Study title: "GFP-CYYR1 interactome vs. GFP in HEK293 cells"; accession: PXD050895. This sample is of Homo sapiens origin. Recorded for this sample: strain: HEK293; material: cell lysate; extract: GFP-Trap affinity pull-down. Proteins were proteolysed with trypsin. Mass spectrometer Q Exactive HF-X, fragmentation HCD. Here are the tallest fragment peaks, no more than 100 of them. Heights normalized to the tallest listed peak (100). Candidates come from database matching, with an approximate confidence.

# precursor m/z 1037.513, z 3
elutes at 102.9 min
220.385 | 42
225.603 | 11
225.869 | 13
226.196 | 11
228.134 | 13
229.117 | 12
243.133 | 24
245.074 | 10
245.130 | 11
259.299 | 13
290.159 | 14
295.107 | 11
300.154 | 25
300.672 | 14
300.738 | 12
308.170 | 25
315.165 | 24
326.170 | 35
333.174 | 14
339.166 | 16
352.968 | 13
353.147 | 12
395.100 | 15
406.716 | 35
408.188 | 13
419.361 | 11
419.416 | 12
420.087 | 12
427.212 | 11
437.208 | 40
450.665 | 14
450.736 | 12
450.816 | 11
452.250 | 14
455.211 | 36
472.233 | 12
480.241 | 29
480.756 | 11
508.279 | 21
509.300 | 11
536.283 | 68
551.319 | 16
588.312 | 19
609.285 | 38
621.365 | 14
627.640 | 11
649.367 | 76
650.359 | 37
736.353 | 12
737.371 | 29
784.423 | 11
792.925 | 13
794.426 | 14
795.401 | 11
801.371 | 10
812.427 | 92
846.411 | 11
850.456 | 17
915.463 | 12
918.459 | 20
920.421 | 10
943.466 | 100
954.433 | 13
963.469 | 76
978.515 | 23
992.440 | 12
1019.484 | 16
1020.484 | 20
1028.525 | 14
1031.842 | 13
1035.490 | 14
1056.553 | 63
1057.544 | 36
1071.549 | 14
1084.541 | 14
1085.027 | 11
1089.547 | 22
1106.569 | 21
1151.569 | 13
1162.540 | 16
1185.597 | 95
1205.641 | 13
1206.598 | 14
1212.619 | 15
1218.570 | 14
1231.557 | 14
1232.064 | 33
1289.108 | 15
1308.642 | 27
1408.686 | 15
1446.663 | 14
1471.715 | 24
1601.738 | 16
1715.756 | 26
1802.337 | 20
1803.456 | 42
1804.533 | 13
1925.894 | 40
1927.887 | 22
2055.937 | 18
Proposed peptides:
* HGLEVIYMIEPIDEYCVQQLKEFEGK [99%]
PTMs: none | Theoretical neutral mass: 3109.5140 Da | Cleavages seen: 19 of 25 | Protein's organism: Homo sapiens | Precursor neutral mass: 3109.517 Da
Fragment matches: 943.466 -> b8 | 1185.597 -> b10 | 812.427 -> b7 | 963.469 -> y16^2 | 649.367 -> b6 | 536.283 -> b5 | 1056.553 -> b9 | 1925.894 -> y16 | 437.208 -> b4 | 609.285 -> y5 | 455.211 -> internal-EPID | 406.716 -> b7^2 | 326.170 -> internal-PID | 1232.064 -> y20^2 M+1 | 737.371 -> y6 | 480.241 -> y4 | 1308.642 -> y11 | 1715.756 -> y14 | 300.154 -> internal-GLE | 308.170 -> b3 | 315.165 -> y3-18 | 1471.715 -> y12 | 243.133 -> internal-LE | 978.515 -> y8 | 1089.547 -> y9-17 | 1106.569 -> y9 | 850.456 -> y7 | 1019.484 -> y17-17^2 | 1084.541 -> y18^2 | 290.159 -> b3-18 | 621.365 -> a6 | 1231.557 -> y20^2 | 333.174 -> y3 | 794.426 -> b7-18 | 1205.641 -> y10 | 228.134 -> internal-VQ | 1031.842 -> parent-17^3 | 472.233 -> b8^2 | 229.117 -> internal-EV | 915.463 -> a8 | 736.353 -> y12^2 | 295.107 -> internal-YM | 480.756 -> y8-18^2 | 245.130 -> internal-MI | 245.074 -> internal-DE